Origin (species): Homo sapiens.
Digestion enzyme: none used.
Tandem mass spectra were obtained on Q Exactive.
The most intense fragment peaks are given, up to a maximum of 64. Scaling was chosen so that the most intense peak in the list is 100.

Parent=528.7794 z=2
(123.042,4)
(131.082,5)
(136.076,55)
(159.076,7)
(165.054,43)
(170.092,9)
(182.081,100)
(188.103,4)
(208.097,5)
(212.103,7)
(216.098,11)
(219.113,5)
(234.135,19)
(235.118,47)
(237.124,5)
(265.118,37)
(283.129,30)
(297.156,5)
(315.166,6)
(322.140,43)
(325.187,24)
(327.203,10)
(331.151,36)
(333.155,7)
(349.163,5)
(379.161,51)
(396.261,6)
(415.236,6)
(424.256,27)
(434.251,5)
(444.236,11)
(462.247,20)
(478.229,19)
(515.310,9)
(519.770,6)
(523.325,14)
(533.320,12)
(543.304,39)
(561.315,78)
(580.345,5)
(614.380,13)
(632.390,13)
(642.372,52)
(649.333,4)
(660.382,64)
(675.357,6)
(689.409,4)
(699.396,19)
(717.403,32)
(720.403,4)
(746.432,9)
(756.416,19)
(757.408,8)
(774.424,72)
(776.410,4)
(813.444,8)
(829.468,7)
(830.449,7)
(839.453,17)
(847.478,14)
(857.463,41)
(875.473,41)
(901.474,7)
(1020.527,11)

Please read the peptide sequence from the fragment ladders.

Precursor m/z 528.7794 at 2+ works out to 1055.544 Da neutral mass.

Stepping through the b ions from the N-terminus, beginning from a proton (1.007):
b2 235.118: +234.111 = maybe A + Y, or F + S, or H + P; order not shown
b3 349.163: +114.045 = N
b4 462.247: +113.084 = L/I
b5 561.315: +99.068 = V
b6 660.382: +99.067 = V
b7 717.403: +57.021 = G
b8 774.424: +57.021 = G
b9 875.473: +101.049 = T
Gap between the last b ion and the whole peptide (MH+, less water): 163.07 = Y

Sequence with mass gaps: <234.111>NLVVGGTY. Leu and Ile weigh the same, so both are written L.

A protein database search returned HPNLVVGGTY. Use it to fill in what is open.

234.111 = HP (calculated 234.112)
Peptide mass: 1055.540 Da (calculated).

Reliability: high
Marked peaks: {"y1 +Y": 182.081, "y2 +T": 283.129, "b2 +HP": 235.118, "b3 +N": 349.163, "b4 +L": 462.247, "b5 +V": 561.315, "b6 +V": 660.382, "b7 +G": 717.403, "b8 +G": 774.424, "b9 +T": 875.473, "y2-H2O": 265.118, "y3-H2O": 322.140, "y4-H2O": 379.161, "y5-H2O": 478.229, "y9-H2O": 901.474, "b3-H2O": 331.151, "b4-H2O": 444.236, "b5-H2O": 543.304, "b6-H2O": 642.372, "b7-H2O": 699.396, "b8-H2O": 756.416, "b9-H2O": 857.463, "a4": 434.251, "a5": 533.320, "a6": 632.390, "a7": 689.409, "a8": 746.432, "a9": 847.478, "prec-H2O++": 519.770, "int GT-CO": 131.082, "int GT": 159.076, "int PN": 212.103, "int GGT": 216.098, "int VGGT": 315.166, "int PNL": 325.187, "int NLV": 327.203, "int PNLV": 424.256, "int PNLVV": 523.325, "int PNLVVG": 580.345, "imm(Y)": 136.076}